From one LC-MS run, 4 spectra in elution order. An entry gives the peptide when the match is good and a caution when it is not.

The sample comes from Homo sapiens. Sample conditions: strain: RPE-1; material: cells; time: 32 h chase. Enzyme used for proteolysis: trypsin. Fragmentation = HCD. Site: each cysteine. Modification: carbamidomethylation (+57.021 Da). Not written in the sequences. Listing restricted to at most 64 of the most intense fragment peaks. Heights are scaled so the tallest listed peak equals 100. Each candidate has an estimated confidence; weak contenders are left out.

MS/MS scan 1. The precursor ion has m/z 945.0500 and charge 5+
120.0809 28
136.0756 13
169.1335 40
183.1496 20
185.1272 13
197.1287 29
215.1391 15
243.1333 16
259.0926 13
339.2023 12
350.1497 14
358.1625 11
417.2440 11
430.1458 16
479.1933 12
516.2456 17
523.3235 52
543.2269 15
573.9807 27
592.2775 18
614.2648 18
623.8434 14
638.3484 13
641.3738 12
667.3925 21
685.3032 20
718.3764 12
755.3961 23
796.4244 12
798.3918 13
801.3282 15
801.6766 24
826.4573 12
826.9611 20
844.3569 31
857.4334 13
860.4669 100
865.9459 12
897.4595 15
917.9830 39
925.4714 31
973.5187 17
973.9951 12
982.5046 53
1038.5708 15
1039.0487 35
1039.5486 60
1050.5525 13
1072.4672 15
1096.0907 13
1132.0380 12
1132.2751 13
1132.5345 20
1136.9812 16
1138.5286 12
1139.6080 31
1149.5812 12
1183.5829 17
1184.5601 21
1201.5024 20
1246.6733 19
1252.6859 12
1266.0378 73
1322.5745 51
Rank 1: PVTDSNKDEEDQEEERELEEEIIEDPIQELTIEEHLIER picked at isotope +1
Conf.: probable
Ions assigned:
120.0809 28 unknown
136.0756 13 unknown
169.1335 40 a(2)+
183.1496 20 unknown
185.1272 13 unknown
197.1287 29 b(2)+
215.1391 15 int LT
243.1333 16 int EL
259.0926 13 int EE
339.2023 12 int PIQ
350.1497 14 unknown
358.1625 11 int IED
417.2440 11 y(3)+
430.1458 16 unknown
479.1933 12 unknown
516.2456 17 unknown
523.3235 52 unknown
543.2269 15 unknown
573.9807 27 y(14)+++
592.2775 18 unknown
614.2648 18 unknown
623.8434 14 unknown
638.3484 13 unknown
641.3738 12 unknown
667.3925 21 y(5)+
685.3032 20 unknown
718.3764 12 unknown
755.3961 23 y(12)++
796.4244 12 y(6)+
798.3918 13 unknown
801.3282 15 b(20)+++
801.6766 24 unknown
826.4573 12 unknown
826.9611 20 unknown
844.3569 31 b(21)+++
857.4334 13 unknown
860.4669 100 y(14)++
865.9459 12 unknown
897.4595 15 y(22)+++
917.9830 39 y(15)++
925.4714 31 y(7)+
973.5187 17 unknown
973.9951 12 y(16)-NH3++
982.5046 53 y(16)++
1038.5708 15 y(8)+
1039.0487 35 y(17)++
1039.5486 60 y(17)++ M+1
1050.5525 13 unknown
1072.4672 15 b(18)++
1096.0907 13 unknown
1132.0380 12 unknown
1132.2751 13 unknown
1132.5345 20 unknown
1136.9812 16 b(19)++
1138.5286 12 unknown
1139.6080 31 y(9)+
1149.5812 12 unknown
1183.5829 17 unknown
1184.5601 21 unknown
1201.5024 20 b(20)++
1246.6733 19 unknown
1252.6859 12 y(10)+
1266.0378 73 b(21)++
1322.5745 51 b(22)++

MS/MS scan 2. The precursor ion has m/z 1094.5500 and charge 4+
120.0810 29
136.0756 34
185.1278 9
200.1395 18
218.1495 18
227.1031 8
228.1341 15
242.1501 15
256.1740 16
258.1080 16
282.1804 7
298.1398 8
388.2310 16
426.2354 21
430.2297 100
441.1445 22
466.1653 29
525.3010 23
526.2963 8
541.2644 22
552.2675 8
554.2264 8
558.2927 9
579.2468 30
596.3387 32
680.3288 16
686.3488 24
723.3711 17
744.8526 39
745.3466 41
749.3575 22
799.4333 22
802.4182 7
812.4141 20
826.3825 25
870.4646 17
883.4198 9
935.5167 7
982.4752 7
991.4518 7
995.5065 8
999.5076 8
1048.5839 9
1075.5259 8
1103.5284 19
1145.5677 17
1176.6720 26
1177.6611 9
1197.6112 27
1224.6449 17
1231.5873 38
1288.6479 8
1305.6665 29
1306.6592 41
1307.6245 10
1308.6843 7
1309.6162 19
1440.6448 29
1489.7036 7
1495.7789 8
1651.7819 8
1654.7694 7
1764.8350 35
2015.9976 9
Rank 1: RGPECVQYLQQEYLPSLQVAPEIIQEFCQALQQPDAK picked at isotope +1
Conf.: likely
Not ruled out: RGPECVQYLQQEYLPSLQVAPEIIQEFCQ[Deamidated]ALQQPDAK [unlikely]
The 1 Da shift has two readings: isotope or deamidation.
Ions assigned (first sequence):
120.0810 29 Imm-F
136.0756 34 Imm-Y
185.1278 9 int AL
200.1395 18 y(2)-H2O+
218.1495 18 y(2)+
227.1031 8 int PE
228.1341 15 int VQ
242.1501 15 int LQ
256.1740 16 unknown
258.1080 16 int QE
282.1804 7 unknown
298.1398 8 int APE
388.2310 16 unknown
426.2354 21 int PSLQ
430.2297 100 y(4)+
441.1445 22 unknown
466.1653 29 unknown
525.3010 23 int PSLQV
526.2963 8 unknown
541.2644 22 y(5)-NH3+
552.2675 8 b(9)++
554.2264 8 unknown
558.2927 9 y(5)+
579.2468 30 unknown
596.3387 32 int PSLQVA
680.3288 16 b(11)++
686.3488 24 y(6)+
723.3711 17 unknown
744.8526 39 b(12)++
745.3466 41 unknown
749.3575 22 unknown
799.4333 22 y(7)+
802.4182 7 unknown
812.4141 20 unknown
826.3825 25 b(13)++
870.4646 17 y(8)+
883.4198 9 unknown
935.5167 7 unknown
982.4752 7 unknown
991.4518 7 unknown
995.5065 8 unknown
999.5076 8 unknown
1048.5839 9 unknown
1075.5259 8 unknown
1103.5284 19 b(9)+
1145.5677 17 unknown
1176.6720 26 unknown
1177.6611 9 unknown
1197.6112 27 unknown
1224.6449 17 unknown
1231.5873 38 b(10)+
1288.6479 8 unknown
1305.6665 29 y(23)++
1306.6592 41 unknown
1307.6245 10 unknown
1308.6843 7 unknown
1309.6162 19 unknown
1440.6448 29 unknown
1489.7036 7 unknown
1495.7789 8 unknown
1651.7819 8 unknown
1654.7694 7 unknown
1764.8350 35 b(14)+
2015.9976 9 unknown

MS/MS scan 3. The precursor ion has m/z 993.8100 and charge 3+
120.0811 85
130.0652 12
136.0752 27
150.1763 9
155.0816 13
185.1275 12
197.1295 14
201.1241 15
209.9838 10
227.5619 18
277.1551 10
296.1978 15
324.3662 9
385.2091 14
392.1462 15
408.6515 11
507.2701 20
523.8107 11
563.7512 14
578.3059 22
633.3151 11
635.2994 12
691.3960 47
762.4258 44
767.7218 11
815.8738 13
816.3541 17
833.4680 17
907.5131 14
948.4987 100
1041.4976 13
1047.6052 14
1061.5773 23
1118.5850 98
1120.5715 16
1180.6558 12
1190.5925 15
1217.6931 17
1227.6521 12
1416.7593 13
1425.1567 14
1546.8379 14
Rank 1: VDVVHMDENSLEFDMVGIDAAIANAFR picked at isotope +1
Conf.: probable
Ions assigned:
120.0811 85 Imm-F
130.0652 12 unknown
136.0752 27 unknown
150.1763 9 unknown
155.0816 13 unknown
185.1275 12 int AI
197.1295 14 unknown
201.1241 15 int SL
209.9838 10 unknown
227.5619 18 unknown
277.1551 10 unknown
296.1978 15 unknown
324.3662 9 unknown
385.2091 14 int VGID
392.1462 15 int EFD
408.6515 11 unknown
507.2701 20 y(4)+
523.8107 11 unknown
563.7512 14 b(10)++
578.3059 22 y(5)+
633.3151 11 unknown
635.2994 12 unknown
691.3960 47 y(6)+
762.4258 44 y(7)+
767.7218 11 unknown
815.8738 13 b(14)++
816.3541 17 unknown
833.4680 17 y(8)+
907.5131 14 unknown
948.4987 100 y(9)+
1041.4976 13 unknown
1047.6052 14 unknown
1061.5773 23 y(10)+
1118.5850 98 y(11)+
1120.5715 16 unknown
1180.6558 12 unknown
1190.5925 15 unknown
1217.6931 17 y(12)+
1227.6521 12 unknown
1416.7593 13 unknown
1425.1567 14 unknown
1546.8379 14 unknown

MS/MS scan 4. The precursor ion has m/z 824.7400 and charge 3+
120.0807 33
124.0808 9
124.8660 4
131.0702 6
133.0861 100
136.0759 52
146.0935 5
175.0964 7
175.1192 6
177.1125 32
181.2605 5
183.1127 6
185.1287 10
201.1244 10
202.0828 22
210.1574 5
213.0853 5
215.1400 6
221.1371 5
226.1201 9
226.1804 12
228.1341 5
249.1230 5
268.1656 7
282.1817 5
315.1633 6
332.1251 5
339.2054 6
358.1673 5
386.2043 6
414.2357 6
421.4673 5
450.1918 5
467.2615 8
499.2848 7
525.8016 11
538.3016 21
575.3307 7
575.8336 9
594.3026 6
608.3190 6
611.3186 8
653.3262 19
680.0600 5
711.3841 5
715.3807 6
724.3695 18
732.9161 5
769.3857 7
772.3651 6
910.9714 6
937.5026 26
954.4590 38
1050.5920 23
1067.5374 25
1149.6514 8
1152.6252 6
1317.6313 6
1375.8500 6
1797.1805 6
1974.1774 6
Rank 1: SNAPQIVAEMLSYLETADYSIR picked at isotope +1
Conf.: likely
Not ruled out: SNAPQ[Deamidated]IVAEMLSYLETADYSIR [unlikely]
The 1 Da shift has two readings: isotope or deamidation.
Ions assigned (first sequence):
120.0807 33 unknown
124.0808 9 unknown
124.8660 4 unknown
131.0702 6 unknown
133.0861 100 unknown
136.0759 52 Imm-Y
146.0935 5 unknown
175.0964 7 unknown
175.1192 6 y(1)+
177.1125 32 unknown
181.2605 5 unknown
183.1127 6 unknown
185.1287 10 unknown
201.1244 10 unknown
202.0828 22 b(2)+
210.1574 5 unknown
213.0853 5 unknown
215.1400 6 unknown
221.1371 5 unknown
226.1201 9 unknown
226.1804 12 unknown
228.1341 5 unknown
249.1230 5 unknown
268.1656 7 unknown
282.1817 5 unknown
315.1633 6 unknown
332.1251 5 unknown
339.2054 6 int PQI
358.1673 5 unknown
386.2043 6 unknown
414.2357 6 unknown
421.4673 5 unknown
450.1918 5 unknown
467.2615 8 unknown
499.2848 7 unknown
525.8016 11 unknown
538.3016 21 y(4)+
575.3307 7 unknown
575.8336 9 unknown
594.3026 6 unknown
608.3190 6 unknown
611.3186 8 b(6)+
653.3262 19 y(5)+
680.0600 5 unknown
711.3841 5 unknown
715.3807 6 unknown
724.3695 18 y(6)+
732.9161 5 unknown
769.3857 7 unknown
772.3651 6 y(13)-H2O++
910.9714 6 unknown
937.5026 26 unknown
954.4590 38 y(8)+
1050.5920 23 unknown
1067.5374 25 y(9)+
1149.6514 8 unknown
1152.6252 6 unknown
1317.6313 6 y(11)+
1375.8500 6 unknown
1797.1805 6 unknown
1974.1774 6 unknown